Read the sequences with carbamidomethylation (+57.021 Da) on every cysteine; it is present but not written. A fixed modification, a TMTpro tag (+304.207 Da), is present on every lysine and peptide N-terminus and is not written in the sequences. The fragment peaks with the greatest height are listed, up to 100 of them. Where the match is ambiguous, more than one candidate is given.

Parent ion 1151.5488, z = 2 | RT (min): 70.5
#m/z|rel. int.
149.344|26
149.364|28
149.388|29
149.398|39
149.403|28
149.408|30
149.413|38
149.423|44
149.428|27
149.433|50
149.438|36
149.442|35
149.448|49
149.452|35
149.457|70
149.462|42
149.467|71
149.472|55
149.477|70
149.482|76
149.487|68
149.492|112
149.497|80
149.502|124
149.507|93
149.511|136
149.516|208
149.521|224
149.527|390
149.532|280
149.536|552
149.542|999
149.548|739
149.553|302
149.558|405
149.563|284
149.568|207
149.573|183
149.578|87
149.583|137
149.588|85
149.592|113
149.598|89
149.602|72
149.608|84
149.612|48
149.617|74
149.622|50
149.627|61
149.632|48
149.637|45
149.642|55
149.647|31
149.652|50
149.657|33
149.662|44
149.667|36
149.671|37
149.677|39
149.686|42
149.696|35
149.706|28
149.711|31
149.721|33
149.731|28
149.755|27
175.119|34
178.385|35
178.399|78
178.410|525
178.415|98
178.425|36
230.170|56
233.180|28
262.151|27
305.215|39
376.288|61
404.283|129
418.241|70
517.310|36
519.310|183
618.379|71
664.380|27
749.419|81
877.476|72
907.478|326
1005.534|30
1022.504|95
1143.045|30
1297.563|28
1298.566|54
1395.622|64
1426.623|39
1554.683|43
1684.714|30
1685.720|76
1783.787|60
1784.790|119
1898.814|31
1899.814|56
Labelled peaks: 175.119 -> y1 | 262.151 -> y2 | 305.215 -> whole tag | 376.288 -> a1 | 404.283 -> b1 | 418.241 -> y4 | 517.310 -> y5 | 519.310 -> b2 | 618.379 -> b3 | 664.380 -> y6 | 749.419 -> b4 | 877.476 -> b5 | 907.478 -> y8 | 1005.534 -> b6 | 1022.504 -> y9 | 1143.045 -> prec-NH3++ | 1297.563 -> y11 | 1395.622 -> b9 | 1684.714 -> y14 | 1783.787 -> y15 | 1784.790 -> y15 isotope | 1898.814 -> y16 | 1899.814 -> y16 isotope
Candidate: VDVMQQCDDGWFVGVSR
Probability: 0.90
Modifications: only the fixed ones
Calculated monoisotopic mass: 2301.0843 Da
Mass error: -0.5 ppm
Backbone bonds with an ion: 13 of 16
Source protein: Vinexin (SORBS3, O60504)
Residues: 639-655

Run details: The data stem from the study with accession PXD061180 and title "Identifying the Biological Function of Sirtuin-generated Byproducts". Origin (species): Homo sapiens. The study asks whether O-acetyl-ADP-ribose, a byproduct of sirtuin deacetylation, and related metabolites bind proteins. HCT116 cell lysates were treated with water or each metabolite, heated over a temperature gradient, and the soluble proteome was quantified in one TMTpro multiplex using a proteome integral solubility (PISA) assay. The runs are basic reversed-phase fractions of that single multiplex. Proteins were subjected to digestion with trypsin. The measurements used Orbitrap Fusion Lumos as the mass spectrometer and HCD for fragmentation.